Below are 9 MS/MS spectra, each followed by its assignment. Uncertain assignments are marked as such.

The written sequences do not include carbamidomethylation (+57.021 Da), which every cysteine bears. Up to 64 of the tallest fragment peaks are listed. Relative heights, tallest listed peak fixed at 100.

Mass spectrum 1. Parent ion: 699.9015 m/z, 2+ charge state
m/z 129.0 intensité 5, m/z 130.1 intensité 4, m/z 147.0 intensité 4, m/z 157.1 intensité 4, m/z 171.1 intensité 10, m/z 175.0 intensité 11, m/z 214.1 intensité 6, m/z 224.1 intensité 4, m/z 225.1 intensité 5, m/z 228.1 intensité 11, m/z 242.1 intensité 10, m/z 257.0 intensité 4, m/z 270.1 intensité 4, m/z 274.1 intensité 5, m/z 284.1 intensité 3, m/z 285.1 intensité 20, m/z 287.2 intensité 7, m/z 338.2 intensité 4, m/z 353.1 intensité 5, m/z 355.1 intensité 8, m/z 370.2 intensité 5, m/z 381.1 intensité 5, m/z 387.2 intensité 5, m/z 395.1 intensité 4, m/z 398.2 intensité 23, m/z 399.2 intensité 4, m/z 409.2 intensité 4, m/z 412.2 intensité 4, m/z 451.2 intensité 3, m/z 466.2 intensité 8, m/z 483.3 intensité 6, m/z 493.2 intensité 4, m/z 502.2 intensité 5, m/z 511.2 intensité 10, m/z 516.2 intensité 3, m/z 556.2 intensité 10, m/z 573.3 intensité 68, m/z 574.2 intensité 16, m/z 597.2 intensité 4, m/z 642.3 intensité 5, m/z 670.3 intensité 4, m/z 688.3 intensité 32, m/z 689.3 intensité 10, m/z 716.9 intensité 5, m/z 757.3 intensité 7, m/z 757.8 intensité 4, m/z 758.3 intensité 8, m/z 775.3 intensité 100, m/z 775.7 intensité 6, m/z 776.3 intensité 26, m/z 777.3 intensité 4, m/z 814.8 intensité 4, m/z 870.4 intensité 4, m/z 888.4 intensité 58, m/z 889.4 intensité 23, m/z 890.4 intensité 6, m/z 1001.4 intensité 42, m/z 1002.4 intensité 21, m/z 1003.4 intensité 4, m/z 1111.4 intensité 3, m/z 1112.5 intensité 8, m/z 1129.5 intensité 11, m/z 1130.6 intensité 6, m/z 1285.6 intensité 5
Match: IGVQLISN[Deamidated]GEIVR
ID confidence: 98%
Alternatives: none
Interpreted peaks:
- y1-H2O, 157.1
- b2, 171.1
- y1, 175.0
- a3, 242.1
- y2-NH3, 257.0
- b3, 270.1
- y2, 274.1
- b4-NH3, 381.1
- y3, 387.2
- b4, 398.2
- b4 13C, 399.2
- a5, 483.3
- b5-H2O, 493.2
- b5, 511.2
- y4, 516.2
- y5-NH3 or y10-H2O++, 556.2
- y5, 573.3
- y5 13C, 574.2
- y6-H2O, 670.3
- y6, 688.3
- y6 13C, 689.3
- y7-H2O, 757.3
- y7-NH3, 758.3
- y7, 775.3
- y8-H2O, 870.4
- y8, 888.4
- y8 13C, 889.4
- y9, 1001.4
- y9 13C, 1002.4
- y10-NH3, 1112.5
- y10, 1129.5
- y10 13C, 1130.6
- y12, 1285.6

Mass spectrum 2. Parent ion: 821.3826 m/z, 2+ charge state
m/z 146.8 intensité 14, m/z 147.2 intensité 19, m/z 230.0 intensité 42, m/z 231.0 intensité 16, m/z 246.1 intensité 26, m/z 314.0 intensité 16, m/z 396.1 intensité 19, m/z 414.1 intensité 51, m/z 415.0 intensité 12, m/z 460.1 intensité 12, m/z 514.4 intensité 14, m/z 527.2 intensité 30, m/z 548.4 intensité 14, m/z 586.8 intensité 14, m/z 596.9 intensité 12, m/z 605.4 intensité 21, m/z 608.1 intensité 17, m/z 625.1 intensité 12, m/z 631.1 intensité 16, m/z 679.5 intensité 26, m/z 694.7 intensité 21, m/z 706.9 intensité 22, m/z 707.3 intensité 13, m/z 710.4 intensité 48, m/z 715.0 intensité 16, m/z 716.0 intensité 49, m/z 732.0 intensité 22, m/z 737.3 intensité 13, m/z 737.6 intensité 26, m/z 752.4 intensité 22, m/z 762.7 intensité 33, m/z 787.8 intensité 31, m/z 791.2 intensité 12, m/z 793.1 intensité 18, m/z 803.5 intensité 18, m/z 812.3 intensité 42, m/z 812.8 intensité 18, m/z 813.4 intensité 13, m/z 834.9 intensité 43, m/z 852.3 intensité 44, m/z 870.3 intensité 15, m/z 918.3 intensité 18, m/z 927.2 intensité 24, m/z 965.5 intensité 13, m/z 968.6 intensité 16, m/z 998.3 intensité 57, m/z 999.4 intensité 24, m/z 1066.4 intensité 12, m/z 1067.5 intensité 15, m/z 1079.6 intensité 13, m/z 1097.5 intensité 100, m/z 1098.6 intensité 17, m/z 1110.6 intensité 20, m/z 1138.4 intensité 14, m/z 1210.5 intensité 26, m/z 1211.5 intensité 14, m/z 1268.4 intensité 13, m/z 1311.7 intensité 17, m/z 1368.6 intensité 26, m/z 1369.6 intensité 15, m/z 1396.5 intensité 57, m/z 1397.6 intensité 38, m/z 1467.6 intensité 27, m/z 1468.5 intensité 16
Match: DNTTIVADGGTAEEVK + a sodium ion in place of a proton (+21.982 Da) (site open)
ID confidence: 90%
Alternatives: none
Interpreted peaks:
- y1, 147.2
- b2, 230.0
- y2, 246.1
- b3-NH3, 314.0
- b4-H2O, 414.1
- b5-H2O, 527.2
- y12-H2O++, 596.9
- y14++, 706.9
- parent-H2O++, 812.3
- b8, 852.3
- y9, 927.2
- y10, 998.3
- y10 13C, 999.4
- b11, 1067.5
- y11, 1097.5
- y11 13C, 1098.6
- b12, 1138.4
- y12, 1210.5
- y12 13C, 1211.5
- y13, 1311.7
- b14, 1396.5
- b14 13C, 1397.6
- a15, 1467.6

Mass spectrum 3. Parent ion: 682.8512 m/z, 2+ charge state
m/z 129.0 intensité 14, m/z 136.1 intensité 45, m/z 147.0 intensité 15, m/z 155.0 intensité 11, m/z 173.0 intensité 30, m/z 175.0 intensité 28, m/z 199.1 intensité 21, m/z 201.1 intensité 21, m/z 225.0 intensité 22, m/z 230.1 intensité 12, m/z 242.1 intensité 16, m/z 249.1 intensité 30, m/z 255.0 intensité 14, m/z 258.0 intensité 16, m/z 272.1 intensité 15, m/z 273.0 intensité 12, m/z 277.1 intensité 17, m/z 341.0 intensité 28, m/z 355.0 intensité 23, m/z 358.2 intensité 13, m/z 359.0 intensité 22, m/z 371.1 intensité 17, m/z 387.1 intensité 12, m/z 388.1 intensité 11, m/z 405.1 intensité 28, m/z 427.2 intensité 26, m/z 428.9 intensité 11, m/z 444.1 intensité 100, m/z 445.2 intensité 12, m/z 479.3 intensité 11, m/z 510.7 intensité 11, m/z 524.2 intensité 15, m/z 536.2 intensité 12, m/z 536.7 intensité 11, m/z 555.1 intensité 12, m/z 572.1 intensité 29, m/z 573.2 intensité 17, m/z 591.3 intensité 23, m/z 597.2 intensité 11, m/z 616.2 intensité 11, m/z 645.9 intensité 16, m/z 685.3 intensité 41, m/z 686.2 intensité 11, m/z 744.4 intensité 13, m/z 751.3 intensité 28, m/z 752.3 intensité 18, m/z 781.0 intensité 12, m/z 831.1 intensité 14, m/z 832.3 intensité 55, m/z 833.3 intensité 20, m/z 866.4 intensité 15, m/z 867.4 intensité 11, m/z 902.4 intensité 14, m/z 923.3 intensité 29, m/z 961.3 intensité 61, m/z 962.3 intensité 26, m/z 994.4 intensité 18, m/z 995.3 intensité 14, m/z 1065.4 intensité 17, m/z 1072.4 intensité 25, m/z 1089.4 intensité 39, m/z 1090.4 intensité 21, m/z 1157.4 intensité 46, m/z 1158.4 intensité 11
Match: TVVAAGN[Deamidated]FNFAPR
ID confidence: 70%
Alternatives: TVVAAGNFN[Deamidated]FAPR [15%]
Localization is not certain.
Interpreted peaks (best match):
- a2, 173.0
- y1, 175.0
- b2, 201.1
- y2-NH3, 255.0
- y2 or a3, 272.1
- b4, 371.1
- b7-NH3, 597.2
- b8-NH3, 744.4
- y6, 751.3
- y7, 866.4
- y7 13C, 867.4
- y8, 923.3
- y9, 994.4
- y9 13C, 995.3
- y10, 1065.4

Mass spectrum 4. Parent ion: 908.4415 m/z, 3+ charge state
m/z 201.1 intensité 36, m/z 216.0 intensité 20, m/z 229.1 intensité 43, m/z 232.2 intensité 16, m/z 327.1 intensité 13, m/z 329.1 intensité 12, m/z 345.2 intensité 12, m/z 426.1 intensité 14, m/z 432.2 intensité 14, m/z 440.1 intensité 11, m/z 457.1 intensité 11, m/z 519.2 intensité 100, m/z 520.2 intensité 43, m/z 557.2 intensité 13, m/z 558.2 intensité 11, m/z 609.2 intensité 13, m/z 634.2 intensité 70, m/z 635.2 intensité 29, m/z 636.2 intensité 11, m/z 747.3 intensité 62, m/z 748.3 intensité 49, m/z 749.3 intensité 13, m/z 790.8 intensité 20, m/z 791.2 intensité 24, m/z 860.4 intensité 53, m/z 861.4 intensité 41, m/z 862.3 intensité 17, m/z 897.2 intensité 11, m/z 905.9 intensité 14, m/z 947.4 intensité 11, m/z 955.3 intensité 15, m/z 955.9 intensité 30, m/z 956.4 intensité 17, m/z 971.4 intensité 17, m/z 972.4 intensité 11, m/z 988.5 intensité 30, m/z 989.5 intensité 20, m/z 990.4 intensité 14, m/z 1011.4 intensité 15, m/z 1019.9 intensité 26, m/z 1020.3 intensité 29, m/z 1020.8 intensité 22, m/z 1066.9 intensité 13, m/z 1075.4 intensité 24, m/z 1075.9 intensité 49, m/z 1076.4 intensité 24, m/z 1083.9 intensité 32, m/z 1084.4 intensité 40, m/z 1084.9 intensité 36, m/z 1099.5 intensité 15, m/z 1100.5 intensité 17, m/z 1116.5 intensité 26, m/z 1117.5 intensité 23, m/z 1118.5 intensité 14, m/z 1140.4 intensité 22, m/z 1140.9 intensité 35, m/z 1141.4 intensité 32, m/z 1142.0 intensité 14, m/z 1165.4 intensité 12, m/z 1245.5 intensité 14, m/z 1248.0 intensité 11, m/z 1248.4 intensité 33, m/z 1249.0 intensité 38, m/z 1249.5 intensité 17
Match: VESQLQETLDENAQQQLIDSSIGR, carrying a sodium ion in place of a proton (+21.982 Da) at an undetermined site
ID confidence: 90%
Alternatives: none
Interpreted peaks:
- a2, 201.1
- b2, 229.1
- y2, 232.2
- y3, 345.2
- b4-H2O, 426.1
- y4, 432.2
- y5, 519.2
- y5 13C, 520.2
- b5, 557.2
- y6, 634.2
- y6 13C, 635.2
- y7, 747.3
- y8, 860.4
- y17++, 955.9
- y9-NH3, 971.4
- y9-NH3 13C, 972.4
- y9, 988.5
- y9 13C, 989.5
- y18++, 1019.9
- y19++, 1084.4
- y10-NH3, 1099.5
- y10, 1116.5
- y10 13C, 1117.5
- y20++, 1140.9
- b10, 1165.4
- y22++, 1248.4

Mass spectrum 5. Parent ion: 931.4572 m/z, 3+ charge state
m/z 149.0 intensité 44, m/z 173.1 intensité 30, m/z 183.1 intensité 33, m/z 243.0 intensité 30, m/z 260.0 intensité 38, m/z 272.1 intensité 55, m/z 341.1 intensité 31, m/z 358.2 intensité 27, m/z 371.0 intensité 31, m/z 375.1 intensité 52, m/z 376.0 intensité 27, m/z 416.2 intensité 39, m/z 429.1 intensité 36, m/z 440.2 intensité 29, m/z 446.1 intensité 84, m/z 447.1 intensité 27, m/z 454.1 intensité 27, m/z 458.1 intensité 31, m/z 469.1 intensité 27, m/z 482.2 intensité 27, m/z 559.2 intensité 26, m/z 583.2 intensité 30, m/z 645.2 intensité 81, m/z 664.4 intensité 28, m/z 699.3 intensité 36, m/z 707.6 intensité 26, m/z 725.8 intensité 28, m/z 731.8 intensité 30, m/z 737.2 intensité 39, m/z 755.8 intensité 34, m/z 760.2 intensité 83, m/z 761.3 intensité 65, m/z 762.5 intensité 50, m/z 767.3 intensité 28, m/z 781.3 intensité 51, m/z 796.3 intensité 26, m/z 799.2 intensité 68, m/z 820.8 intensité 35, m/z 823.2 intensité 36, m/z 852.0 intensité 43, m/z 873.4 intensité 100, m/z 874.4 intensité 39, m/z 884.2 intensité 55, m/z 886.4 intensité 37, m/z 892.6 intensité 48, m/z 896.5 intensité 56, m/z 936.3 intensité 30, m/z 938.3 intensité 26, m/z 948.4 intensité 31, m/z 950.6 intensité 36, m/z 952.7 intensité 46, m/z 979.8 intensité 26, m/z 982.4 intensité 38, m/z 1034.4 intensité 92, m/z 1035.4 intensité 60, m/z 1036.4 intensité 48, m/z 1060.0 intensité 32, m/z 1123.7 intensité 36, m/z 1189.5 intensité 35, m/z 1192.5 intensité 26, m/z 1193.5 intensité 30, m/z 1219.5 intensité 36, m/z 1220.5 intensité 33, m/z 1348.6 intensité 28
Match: DGEGATCLIEVQVTGTSN[Deamidated]EVSANKIAK
ID confidence: 15%
Alternatives: DGEGATCLIEVQVTGTSNEVSAN[Deamidated]KIAK [10%]
Localization is not certain.
Interpreted peaks (best match):
- b2, 173.1
- y17+++, 583.2
- b14++, 737.2
- y15++, 760.2
- y18++, 938.3
- b19++, 982.4

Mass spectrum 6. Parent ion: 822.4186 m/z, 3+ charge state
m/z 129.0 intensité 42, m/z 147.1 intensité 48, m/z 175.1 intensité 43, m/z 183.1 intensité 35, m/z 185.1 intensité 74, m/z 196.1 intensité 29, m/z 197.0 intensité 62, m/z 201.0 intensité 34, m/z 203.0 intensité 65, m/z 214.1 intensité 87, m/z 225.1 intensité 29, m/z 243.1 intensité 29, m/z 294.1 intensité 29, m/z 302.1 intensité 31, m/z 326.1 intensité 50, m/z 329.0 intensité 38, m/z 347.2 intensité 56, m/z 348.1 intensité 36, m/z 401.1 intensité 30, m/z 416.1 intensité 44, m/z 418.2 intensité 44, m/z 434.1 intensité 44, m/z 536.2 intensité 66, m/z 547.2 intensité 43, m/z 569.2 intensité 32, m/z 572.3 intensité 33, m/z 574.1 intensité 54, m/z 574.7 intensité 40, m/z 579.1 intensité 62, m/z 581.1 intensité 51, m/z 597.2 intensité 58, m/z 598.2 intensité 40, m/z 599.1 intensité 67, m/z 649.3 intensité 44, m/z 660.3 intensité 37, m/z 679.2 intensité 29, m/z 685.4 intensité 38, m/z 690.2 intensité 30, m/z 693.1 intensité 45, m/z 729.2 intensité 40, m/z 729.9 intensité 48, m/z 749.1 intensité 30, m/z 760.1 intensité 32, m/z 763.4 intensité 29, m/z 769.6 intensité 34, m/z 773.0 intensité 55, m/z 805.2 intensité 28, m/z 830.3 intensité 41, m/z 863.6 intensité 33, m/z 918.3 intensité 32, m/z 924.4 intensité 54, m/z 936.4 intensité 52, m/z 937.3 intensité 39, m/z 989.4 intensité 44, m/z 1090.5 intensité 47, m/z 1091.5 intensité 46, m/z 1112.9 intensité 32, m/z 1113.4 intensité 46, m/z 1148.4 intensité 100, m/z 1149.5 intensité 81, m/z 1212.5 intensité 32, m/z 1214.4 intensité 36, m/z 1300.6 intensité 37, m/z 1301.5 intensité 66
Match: QISSAESHPLDPLTAEEIEATVK
ID confidence: 99%
Alternatives: none
Interpreted peaks:
- y1-H2O, 129.0
- y1, 147.1
- a2, 214.1
- b2-NH3, 225.1
- b3, 329.0
- y3, 347.2
- b4, 416.1
- y4, 418.2
- y5, 547.2
- y6, 660.3
- b13-H2O++, 679.2
- y15-NH3++, 805.2
- y8, 918.3
- y9, 989.4
- y10, 1090.5
- y21++, 1112.9
- y12, 1300.6

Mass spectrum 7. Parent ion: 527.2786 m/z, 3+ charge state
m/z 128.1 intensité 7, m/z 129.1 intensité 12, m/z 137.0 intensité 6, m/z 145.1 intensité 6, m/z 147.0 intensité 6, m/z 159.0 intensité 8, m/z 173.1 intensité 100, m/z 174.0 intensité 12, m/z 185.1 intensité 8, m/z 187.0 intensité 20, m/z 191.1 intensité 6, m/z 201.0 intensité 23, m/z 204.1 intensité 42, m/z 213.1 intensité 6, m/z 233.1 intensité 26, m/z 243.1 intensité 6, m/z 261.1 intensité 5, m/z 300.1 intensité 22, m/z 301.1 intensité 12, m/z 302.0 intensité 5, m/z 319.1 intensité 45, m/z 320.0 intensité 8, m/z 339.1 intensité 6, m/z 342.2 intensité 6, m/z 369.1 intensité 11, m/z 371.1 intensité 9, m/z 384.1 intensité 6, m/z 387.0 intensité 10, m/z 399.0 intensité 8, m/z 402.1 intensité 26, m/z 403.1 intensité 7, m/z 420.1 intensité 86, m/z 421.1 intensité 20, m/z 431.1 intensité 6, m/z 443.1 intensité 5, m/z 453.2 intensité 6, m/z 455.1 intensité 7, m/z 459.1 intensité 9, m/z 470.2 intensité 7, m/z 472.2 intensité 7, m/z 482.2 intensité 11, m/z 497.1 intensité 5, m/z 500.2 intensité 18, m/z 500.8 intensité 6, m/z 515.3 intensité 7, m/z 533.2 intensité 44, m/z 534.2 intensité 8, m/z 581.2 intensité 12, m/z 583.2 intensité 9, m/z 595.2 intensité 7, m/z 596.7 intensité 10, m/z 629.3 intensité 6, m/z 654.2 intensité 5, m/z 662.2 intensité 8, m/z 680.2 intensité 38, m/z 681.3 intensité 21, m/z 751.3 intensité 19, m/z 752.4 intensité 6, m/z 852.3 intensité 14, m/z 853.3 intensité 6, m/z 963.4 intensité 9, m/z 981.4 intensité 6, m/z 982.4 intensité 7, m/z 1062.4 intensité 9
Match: SIGELVETAFITN[Deamidated]GK
ID confidence: 98%
Alternatives: none
Interpreted peaks:
- y1, 147.0
- a2, 173.1
- y2-NH3, 187.0
- b2, 201.0
- y2, 204.1
- b6++, 300.1
- y3, 319.1
- b4-H2O, 369.1
- b4, 387.0
- y4-H2O, 402.1
- y4, 420.1
- y4 13C, 421.1
- a5, 472.2
- b5-H2O or y9-H2O++, 482.2
- b5, 500.2
- y5, 533.2
- y5 13C, 534.2
- b6-H2O or b11++, 581.2
- y6-H2O or y12++, 662.2
- y6, 680.2
- y6 13C, 681.3
- y7, 751.3
- y7 13C, 752.4
- y8, 852.3
- y8 13C, 853.3
- y9-H2O, 963.4
- y9, 981.4
- y10-H2O, 1062.4

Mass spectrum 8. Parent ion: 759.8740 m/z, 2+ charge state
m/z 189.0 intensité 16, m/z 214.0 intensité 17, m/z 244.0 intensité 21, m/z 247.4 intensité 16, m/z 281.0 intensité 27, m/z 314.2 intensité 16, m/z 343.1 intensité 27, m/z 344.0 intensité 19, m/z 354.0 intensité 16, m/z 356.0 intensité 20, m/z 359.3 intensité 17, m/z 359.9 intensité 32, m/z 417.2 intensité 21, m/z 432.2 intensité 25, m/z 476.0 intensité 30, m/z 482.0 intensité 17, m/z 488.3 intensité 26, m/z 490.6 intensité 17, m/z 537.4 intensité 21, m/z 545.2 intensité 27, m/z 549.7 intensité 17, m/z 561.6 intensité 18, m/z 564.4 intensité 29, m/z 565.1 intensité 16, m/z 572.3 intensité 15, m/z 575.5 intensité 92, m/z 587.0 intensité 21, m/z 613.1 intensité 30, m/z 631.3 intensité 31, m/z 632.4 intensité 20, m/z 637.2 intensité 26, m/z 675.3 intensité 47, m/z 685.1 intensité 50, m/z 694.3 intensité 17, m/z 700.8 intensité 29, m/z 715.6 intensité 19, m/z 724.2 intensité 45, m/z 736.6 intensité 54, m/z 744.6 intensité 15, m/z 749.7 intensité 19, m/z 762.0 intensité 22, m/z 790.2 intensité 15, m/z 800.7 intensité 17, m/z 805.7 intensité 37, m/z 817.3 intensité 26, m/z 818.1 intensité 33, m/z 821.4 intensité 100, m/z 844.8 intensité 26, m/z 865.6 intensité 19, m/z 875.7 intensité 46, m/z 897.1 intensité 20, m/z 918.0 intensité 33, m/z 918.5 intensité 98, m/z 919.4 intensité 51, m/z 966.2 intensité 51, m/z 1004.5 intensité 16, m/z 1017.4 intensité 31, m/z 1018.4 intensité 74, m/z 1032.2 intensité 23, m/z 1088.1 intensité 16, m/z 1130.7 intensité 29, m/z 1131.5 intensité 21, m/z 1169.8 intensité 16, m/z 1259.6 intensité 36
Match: STAELVNEGGEGTVR
ID confidence: 80%
Alternatives: none
Interpreted peaks:
- b2, 189.0
- y4, 432.2
- y7, 675.3
- y9, 918.5
- y9 13C, 919.4
- y10, 1017.4
- y11, 1130.7
- y12, 1259.6

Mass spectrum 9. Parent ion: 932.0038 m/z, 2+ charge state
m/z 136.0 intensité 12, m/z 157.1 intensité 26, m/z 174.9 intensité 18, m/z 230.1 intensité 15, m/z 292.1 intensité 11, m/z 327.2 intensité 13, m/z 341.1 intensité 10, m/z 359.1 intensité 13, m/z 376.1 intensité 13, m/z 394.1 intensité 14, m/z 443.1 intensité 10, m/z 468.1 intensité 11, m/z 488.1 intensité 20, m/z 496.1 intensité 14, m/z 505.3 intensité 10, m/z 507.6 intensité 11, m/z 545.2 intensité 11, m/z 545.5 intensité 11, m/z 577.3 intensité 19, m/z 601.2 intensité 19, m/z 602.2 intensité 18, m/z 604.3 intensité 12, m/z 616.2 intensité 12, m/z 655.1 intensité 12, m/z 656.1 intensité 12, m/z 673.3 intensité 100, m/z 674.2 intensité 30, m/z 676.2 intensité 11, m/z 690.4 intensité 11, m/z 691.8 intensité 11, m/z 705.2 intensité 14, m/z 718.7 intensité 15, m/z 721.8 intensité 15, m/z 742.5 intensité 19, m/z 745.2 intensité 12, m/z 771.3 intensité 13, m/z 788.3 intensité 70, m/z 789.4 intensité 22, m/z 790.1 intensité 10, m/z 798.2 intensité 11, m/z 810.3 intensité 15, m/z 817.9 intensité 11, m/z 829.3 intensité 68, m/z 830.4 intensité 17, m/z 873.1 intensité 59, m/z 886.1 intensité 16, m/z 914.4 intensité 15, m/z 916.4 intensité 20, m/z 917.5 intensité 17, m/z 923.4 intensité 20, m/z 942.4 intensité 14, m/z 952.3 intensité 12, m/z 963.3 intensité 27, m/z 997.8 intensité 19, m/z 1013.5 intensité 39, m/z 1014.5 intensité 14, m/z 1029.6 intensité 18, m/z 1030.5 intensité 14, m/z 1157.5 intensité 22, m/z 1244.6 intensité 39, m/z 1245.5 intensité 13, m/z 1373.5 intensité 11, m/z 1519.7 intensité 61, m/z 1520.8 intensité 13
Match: QTFLESQLKN[Deamidated]GQITVR
ID confidence: 95%
Alternatives: none
Interpreted peaks:
- y1, 174.9
- b2, 230.1
- b3-H2O, 359.1
- y4, 488.1
- b5-H2O, 601.2
- y5, 616.2
- y6, 673.3
- y6 13C, 674.2
- y7-NH3, 771.3
- y7, 788.3
- y7 13C, 789.4
- y8, 916.4
- y9, 1029.6
- y9 13C, 1030.5
- y10, 1157.5
- y11, 1244.6
- y11 13C, 1245.5
- y12, 1373.5

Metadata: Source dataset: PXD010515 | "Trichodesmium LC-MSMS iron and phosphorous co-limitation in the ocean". Species: Trichodesmium erythraeum IMS101. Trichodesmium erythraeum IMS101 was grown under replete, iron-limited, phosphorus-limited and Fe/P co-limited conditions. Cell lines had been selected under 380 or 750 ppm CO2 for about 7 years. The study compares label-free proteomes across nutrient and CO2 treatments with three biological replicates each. Conditions of this sample: strain: IMS101. Protease for the digest: trypsin. Acquisition instrument: Orbitrap Fusion. Fragment masses are of low resolution, good to about 0.5 m/z.